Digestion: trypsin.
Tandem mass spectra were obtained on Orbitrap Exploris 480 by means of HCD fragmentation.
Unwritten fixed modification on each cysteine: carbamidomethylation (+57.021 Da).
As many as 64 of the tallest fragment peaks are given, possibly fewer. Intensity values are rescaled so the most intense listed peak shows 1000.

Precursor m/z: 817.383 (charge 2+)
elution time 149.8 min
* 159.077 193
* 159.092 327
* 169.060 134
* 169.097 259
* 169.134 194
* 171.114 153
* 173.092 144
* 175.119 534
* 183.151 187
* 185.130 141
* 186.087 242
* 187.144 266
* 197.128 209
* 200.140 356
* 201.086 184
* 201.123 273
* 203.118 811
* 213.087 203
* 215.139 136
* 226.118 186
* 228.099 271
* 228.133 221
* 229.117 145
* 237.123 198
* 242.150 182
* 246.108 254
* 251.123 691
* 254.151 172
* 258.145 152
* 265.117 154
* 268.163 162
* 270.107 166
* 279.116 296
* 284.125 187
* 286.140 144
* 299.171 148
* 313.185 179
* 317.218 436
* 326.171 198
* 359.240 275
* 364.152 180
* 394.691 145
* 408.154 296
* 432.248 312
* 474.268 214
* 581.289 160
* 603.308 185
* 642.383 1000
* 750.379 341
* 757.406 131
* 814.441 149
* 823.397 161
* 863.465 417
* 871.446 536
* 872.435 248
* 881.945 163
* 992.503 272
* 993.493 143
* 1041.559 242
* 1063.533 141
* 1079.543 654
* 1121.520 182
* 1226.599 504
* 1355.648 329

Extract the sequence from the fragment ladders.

In neutral form, the 2+ precursor at m/z 817.383 has a mass of 1632.751 Da.

y series, reading in from the C-terminus, initial value water plus a proton (19.018):
y1 175.119: +156.101 = R
y3 359.240: +184.121 = a mass that would fit A + L/I
y4 474.268: +115.028 = D
y5 603.308: +129.040 = E
y6 750.379: +147.071 = F
y7 863.465: +113.086 = L/I
y8 992.503: +129.038 = E
y9 1079.543: +87.040 = S
y10 1226.599: +147.056 = F
y11 1355.648: +129.049 = E
MH+ exceeds the last y ion by 278.11, corresponding to a mass that would fit F + M

Series: b; read from: N-terminus; start: a proton (1.007):
b2 279.116: +278.109 = a mass that would fit D + Y, or F + M
b3 408.154: +129.038 = E

Result: [278.109]EFSELFED[184.121]R, incomplete where a mass is shown. Any L could be I.

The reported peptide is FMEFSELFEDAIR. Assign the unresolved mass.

- FM: calculated 278.109, observed 278.109
- AI: calculated 184.121, observed 184.121
Its calculated mass is 1632.749 Da, and the precursor gives 1632.751.

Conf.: 0.99
Assigned peaks: 175.119 [y1] | 359.240 [y3] | 474.268 [y4] | 603.308 [y5] | 750.379 [y6] | 863.465 [y7] | 992.503 [y8] | 1079.543 [y9] | 1226.599 [y10] | 1355.648 [y11] | 279.116 [b2] | 408.154 [b3] | 251.123 [a2] | 364.152 [EFS internal]